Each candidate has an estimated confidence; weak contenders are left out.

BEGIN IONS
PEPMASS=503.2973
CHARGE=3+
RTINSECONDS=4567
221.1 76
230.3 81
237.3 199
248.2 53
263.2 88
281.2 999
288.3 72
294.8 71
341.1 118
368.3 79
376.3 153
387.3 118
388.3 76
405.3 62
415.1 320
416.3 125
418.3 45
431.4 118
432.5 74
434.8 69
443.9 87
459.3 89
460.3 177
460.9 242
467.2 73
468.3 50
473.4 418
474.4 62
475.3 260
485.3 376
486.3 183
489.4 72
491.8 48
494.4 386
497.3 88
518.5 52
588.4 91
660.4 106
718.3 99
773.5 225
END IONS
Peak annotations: 376.3 y1 +K[TMT6plex], 473.4 y2 +P, 237.3 y2^2, 588.4 y3 +D, 294.8 y3^2, 368.3 y4^2 +F, 460.3 b2 +[TMT6plex]-ET, 660.4 b4 +SL, 773.5 b5 +L, 387.3 b5^2, 460.9 b6^2 +F, 518.5 b7^2 +D, 474.4 y2 13C
Top candidate: [TMT6plex]-ETSLLFDPK[TMT6plex]
Match confidence: 0.99
Other candidates: none close
Modified residues: a TMT 6/10/11-plex tag on the N-terminus and a TMT 6/10/11-plex tag on K9
Molecular formula: C64[13C]8H116N12[15N]2O20
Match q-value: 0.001
Protein match: Endoplasmic reticulum aminopeptidase 2 (ERAP2, Q6P179)
Organism: Homo sapiens
Stretches of unproven order: E1-T2, S3-L4

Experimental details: The analysed material came from Homo sapiens. Proteins were cut into peptides with trypsin. The mass spectrometer used was Orbitrap Fusion Lumos, with CID as the fragmentation method. Fragment masses are of low resolution, good to about 0.5 m/z.